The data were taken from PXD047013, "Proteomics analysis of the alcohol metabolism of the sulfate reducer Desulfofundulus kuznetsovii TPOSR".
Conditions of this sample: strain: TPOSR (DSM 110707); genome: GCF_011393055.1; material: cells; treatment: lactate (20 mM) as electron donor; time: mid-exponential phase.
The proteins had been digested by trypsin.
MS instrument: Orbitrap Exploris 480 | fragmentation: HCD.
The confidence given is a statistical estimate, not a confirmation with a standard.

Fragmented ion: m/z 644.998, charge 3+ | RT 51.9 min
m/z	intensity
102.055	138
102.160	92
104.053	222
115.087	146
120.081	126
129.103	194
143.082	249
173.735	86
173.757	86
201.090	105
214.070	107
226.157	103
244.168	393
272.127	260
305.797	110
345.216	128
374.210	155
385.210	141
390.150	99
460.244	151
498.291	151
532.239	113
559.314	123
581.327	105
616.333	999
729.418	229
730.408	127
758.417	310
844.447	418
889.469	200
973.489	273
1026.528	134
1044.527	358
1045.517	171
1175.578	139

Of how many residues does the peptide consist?
Number of residues: 18.

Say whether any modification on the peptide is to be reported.
Yes, oxidation on M6.

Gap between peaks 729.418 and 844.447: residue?
The step is 115.029; aspartate (D) has residue mass 115.027 and matches it.

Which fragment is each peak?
[(244.168, "y2"), (345.216, "y3"), (460.244, "y4"), (559.314, "y5"), (616.333, "y6"), (729.418, "y7"), (844.447, "y8"), (973.489, "y9"), (1044.527, "y10"), (1175.578, "y11"), (143.082, "b2"), (272.127, "b3"), (385.210, "b4"), (498.291, "b5"), (758.417, "b7"), (889.469, "b8"), (129.103, "y1-H2O"), (226.157, "y2-H2O"), (1026.528, "y10-H2O"), (115.087, "a2"), (201.090, "AE internal"), (102.055, "imm. E"), (104.053, "imm. M")]

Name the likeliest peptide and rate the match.
1. AAELLM(ox)LMAEDLGVDTPK (98%)

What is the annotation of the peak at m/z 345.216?
The identity of the m/z 345.216 peak is y3: the last 3 residues (TPK), charge 1+.

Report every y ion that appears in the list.
y2, y3, y4, y5, y6, y7, y8, y9, y10 and y11.

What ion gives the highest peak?
You are looking at y6 at m/z 616.333, which corresponds to the last 6 residues (GVDTPK), charge 1+.

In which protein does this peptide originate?
Carbon monoxide dehydrogenase (cooS, A0A6N7IVE0, Desulfofundulus thermobenzoicus), residues 557 to 574; the same sequence is also encoded elsewhere (other genes: 1).